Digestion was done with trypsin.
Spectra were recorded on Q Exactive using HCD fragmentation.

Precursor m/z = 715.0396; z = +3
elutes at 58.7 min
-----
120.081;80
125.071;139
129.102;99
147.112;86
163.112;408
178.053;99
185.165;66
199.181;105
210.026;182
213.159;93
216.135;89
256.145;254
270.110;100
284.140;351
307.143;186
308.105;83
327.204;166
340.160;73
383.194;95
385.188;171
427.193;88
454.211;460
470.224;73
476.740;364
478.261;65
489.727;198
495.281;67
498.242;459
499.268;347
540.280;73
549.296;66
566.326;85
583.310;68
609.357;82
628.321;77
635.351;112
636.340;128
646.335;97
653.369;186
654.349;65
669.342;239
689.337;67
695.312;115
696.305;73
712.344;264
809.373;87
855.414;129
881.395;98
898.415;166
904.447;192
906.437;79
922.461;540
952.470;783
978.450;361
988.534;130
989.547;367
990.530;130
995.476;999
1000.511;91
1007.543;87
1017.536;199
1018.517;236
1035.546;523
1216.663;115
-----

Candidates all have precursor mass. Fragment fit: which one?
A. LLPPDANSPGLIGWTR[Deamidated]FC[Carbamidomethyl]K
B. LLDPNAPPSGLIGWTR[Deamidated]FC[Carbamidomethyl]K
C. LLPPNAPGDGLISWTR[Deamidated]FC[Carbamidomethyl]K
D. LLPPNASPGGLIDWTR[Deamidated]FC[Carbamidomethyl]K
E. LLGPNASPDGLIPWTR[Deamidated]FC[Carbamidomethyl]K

LLGPNASPDGLIPWTR[Deamidated]FC[Carbamidomethyl]K, option E.

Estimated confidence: high
Peak assignments: y1 147.112, y2 307.143, y3 454.211, y5 712.344, y6 898.415, y7 995.476, y7^2+ 498.242, b6 566.326, b10 922.461, b11 1035.546, y1-H2O 129.102, y5-NH3 695.312, y6-NH3 881.395, y7-NH3 978.450, y7-NH3^2+ 489.727, b5-NH3 478.261, b7-H2O 635.351, b7-NH3 636.340, b10-H2O 904.447, b11-H2O 1017.536, b11-NH3 1018.517, a2 199.181, PW-CO internal 256.145, PDG internal 270.110, PW internal 284.140, FC[Carbamidomethyl] internal 308.105, GPNA internal 340.160, PDGL internal 383.194, PWT internal 385.188, PWTR[Deamidated]F internal 689.337, imm. F 120.081